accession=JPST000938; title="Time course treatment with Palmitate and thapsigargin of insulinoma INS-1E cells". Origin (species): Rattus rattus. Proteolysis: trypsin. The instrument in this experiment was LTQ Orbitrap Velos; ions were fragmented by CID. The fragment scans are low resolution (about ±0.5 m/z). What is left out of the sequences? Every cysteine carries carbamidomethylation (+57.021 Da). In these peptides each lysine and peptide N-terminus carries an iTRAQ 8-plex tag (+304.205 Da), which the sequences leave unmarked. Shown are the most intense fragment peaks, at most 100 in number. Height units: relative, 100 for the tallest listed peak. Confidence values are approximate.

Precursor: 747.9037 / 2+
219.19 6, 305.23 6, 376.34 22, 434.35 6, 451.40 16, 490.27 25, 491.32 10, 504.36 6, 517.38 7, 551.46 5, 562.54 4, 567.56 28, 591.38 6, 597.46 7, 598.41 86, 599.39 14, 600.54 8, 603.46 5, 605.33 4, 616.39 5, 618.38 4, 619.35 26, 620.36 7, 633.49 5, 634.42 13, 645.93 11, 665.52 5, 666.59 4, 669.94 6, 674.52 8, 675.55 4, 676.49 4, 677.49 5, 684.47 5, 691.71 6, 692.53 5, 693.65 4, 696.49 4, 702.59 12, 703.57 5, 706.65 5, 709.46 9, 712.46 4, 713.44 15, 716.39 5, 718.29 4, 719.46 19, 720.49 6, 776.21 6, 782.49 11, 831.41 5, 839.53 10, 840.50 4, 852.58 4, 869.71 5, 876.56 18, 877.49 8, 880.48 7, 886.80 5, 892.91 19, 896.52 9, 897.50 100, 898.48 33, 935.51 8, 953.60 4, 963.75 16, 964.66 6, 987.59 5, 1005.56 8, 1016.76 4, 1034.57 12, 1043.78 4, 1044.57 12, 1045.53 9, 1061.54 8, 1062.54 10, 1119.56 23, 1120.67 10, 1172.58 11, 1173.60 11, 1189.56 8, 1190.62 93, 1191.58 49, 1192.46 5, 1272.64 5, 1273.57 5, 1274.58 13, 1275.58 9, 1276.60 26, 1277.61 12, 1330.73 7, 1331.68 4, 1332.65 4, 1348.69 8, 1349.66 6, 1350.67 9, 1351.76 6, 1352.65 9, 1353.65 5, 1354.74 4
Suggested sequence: ANEYDFK (near certain, 99%)
Modifications: only the fixed ones; Formula: C54[13C]14H103N15[15N]2O20; Calculated mass: 1493.7976 Da; Share of listed intensity explained: 41%; Bonds covered: 6 of 6; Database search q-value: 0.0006; Observed mass: 1493.793 Da; Order not shown by the fragments: none
Ions assigned:
b(5)	897.50
y(2)	598.41
b(5) isotope	898.48
b(3)	619.35
b(2)	490.27
y(6)	1119.56
b(1)	376.34
y(4)	876.56
y(1)	451.40
y(3)	713.44
y(2) isotope	599.39
b(6)	1044.57
b(4)	782.49
y(6) isotope	1120.67
b(2) isotope	491.32
b(6) isotope	1045.53
y(5)	1005.56
y(4) isotope	877.49
b(3) isotope	620.36
b(5)-NH3	880.48
y(1)-NH3	434.35
a(3)	591.38
y(5)-H2O	987.59
y(3)-NH3	696.49